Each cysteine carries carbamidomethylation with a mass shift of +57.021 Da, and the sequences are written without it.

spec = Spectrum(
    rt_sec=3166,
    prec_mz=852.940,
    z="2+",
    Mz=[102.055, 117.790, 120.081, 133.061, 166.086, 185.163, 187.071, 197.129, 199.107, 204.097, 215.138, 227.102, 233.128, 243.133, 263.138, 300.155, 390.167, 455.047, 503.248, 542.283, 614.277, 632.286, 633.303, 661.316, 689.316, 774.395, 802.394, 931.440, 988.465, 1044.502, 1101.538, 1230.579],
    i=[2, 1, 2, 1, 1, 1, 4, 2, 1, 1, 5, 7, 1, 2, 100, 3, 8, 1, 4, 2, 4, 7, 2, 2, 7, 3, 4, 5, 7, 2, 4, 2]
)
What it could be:
#1 EIPEYLEGIGELVPF (98%)
PTMs: none | Calculated mass: 1703.8658 Da | Explained intensity: 83% | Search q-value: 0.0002 | Observed mass: 1703.865 Da | Order taken from the database: E1-I2, P3-Y5, L6-G8, L12-V13
Fragment annotation: 102.06 = a1 | 120.08 = immonium F | 166.09 = y1 | 187.07 = EG internal | 197.13 = VP internal | 199.11 = PE-CO internal | 215.14 = a2 | 227.10 = PE internal | 243.13 = b2 | 263.14 = y2 | 300.16 = LEG internal | 390.17 = PEY internal | 503.25 = IPEY internal | 614.28 = b5-H2O | 632.29 = b5 | 931.44 = b8 | 1044.50 = b9 | 1101.54 = b10 | 1230.58 = b11

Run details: Proteolysis was carried out with trypsin. The measurements used Q Exactive HF as the mass spectrometer and HCD for fragmentation.